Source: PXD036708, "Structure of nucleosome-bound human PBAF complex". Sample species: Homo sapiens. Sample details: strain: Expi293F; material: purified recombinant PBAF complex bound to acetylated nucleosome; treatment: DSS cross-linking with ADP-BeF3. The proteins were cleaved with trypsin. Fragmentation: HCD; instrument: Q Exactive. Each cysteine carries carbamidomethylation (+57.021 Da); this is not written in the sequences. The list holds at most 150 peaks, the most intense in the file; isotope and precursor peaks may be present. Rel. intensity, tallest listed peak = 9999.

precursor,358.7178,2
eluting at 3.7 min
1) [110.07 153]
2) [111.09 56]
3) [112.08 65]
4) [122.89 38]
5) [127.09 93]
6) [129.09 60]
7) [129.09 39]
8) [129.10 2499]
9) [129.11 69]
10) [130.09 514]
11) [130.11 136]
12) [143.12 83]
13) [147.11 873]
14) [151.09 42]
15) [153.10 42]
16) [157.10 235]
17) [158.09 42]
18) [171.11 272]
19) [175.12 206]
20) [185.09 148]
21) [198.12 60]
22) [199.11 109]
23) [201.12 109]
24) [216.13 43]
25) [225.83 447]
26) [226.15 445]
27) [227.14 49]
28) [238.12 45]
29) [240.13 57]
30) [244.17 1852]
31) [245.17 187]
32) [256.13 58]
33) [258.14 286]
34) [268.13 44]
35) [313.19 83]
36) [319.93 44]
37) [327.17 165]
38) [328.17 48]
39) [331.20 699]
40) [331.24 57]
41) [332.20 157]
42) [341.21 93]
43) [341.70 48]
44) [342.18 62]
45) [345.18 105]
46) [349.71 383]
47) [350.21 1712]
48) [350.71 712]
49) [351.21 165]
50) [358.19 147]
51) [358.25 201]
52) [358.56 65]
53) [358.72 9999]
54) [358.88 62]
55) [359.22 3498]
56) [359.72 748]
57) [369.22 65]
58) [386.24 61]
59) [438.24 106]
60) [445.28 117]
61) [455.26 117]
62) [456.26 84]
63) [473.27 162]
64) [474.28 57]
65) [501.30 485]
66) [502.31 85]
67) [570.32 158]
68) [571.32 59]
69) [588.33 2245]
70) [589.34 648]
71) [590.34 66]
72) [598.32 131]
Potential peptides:
1. KSGISPK	fairly high
Mods: none | Error: -2.5 ppm | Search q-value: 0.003 | Source protein: Protein polybromo-1 (PBRM1, Q86U86) | Neutral mass: 715.421 Da
Matched peaks:
147.11	y1
244.17	y2
331.20	y3
501.30	y5
588.33	y6
216.13	b2
386.24	b4
473.27	b5
570.32	b6
129.10	y1-18
130.09	y1-17
226.15	y2-18
227.14	y2-17
313.19	y3-18
198.12	b2-18
199.11	b2-17
256.13	b3-17
369.22	b4-17
455.26	b5-18
358.25	a4
445.28	a5
349.71	precursor-18(2+)
350.21	precursor-17(2+)
358.72	precursor(2+)
143.12	internal GI-28
157.10	internal SP-28
171.11	internal GI
185.09	internal SP
201.12	internal IS
240.13	internal SGI-18
258.14	internal SGI
345.18	internal SGIS
130.11	y1-18+i
245.17	y2+i
332.20	y3+i
350.71	precursor-17(2+)+i
351.21	precursor-17(2+)+2i
359.22	precursor(2+)+i
359.72	precursor(2+)+2i
474.28	b5+i
502.31	y5+i
589.34	y6+i